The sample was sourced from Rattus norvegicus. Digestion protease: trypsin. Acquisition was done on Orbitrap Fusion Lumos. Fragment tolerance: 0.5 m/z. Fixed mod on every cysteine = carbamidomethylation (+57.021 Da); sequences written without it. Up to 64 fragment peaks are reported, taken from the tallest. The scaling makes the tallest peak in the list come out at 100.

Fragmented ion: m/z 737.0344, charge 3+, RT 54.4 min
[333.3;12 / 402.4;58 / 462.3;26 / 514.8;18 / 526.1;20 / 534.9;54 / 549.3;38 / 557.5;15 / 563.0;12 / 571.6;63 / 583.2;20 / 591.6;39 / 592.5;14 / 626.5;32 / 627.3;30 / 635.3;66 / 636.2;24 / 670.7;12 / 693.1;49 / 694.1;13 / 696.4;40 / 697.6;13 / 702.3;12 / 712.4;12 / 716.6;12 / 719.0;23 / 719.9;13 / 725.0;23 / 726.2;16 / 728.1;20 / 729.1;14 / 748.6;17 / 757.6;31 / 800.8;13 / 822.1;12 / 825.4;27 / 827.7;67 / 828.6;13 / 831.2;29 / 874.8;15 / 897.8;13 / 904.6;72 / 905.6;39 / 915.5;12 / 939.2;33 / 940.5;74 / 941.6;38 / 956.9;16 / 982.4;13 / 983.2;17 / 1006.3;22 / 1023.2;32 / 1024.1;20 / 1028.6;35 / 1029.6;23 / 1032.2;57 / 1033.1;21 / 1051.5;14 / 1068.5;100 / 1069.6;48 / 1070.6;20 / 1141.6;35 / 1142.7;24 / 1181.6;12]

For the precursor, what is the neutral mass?
The neutral mass is 2208.081 Da, from (m/z − 1.00728) × 3.

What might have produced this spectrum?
{"KSSVPTEEGLIQDEFSESVK": 0.99}

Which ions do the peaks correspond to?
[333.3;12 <y(3)> / 402.4;58 <b(4)> / 462.3;26 <y(4)> / 514.8;18 <b(10)++> / 526.1;20 <?> / 534.9;54 <y(9)++> / 549.3;38 <y(5)> / 557.5;15 <?> / 563.0;12 <?> / 571.6;63 <b(11)++> / 583.2;20 <?> / 591.6;39 <y(10)++> / 592.5;14 <?> / 626.5;32 <?> / 627.3;30 <?> / 635.3;66 <b(12)++> / 636.2;24 <?> / 670.7;12 <?> / 693.1;49 <b(13)++> / 694.1;13 <?> / 696.4;40 <y(6)> / 697.6;13 <y(6) iso1> / 702.3;12 <?> / 712.4;12 <b(7)-NH3> / 716.6;12 <?> / 719.0;23 <?> / 719.9;13 <?> / 725.0;23 <?> / 726.2;16 <?> / 728.1;20 <?> / 729.1;14 <?> / 748.6;17 <b(14)-H2O++> / 757.6;31 <b(14)++> / 800.8;13 <?> / 822.1;12 <b(15)-H2O++> / 825.4;27 <y(7)> / 827.7;67 <?> / 828.6;13 <?> / 831.2;29 <b(15)++> / 874.8;15 <b(16)++> / 897.8;13 <?> / 904.6;72 <y(16)++> / 905.6;39 <?> / 915.5;12 <b(9)> / 939.2;33 <b(17)++> / 940.5;74 <y(8)> / 941.6;38 <y(8) iso1> / 956.9;16 <?> / 982.4;13 <b(18)++> / 983.2;17 <?> / 1006.3;22 <?> / 1023.2;32 <b(19)-H2O++> / 1024.1;20 <?> / 1028.6;35 <b(10)> / 1029.6;23 <b(10) iso1> / 1032.2;57 <b(19)++> / 1033.1;21 <?> / 1051.5;14 <y(9)-NH3> / 1068.5;100 <y(9)> / 1069.6;48 <y(9) iso1> / 1070.6;20 <?> / 1141.6;35 <b(11)> / 1142.7;24 <b(11) iso1> / 1181.6;12 <y(10)>]

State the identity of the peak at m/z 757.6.
The peak at m/z 757.6 is b(14)++: the first 14 residues (KSSVPTEEGLIQDE), charge 2+.

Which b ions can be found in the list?
b4, b9, b10, b11, b12, b13, b14, b15, b16, b17, b18 and b19.

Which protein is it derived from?
Leucyl-cystinyl aminopeptidase (Lnpep, P97629), residues 334 to 353.

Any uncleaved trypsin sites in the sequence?
Count: 1. Location: after K1.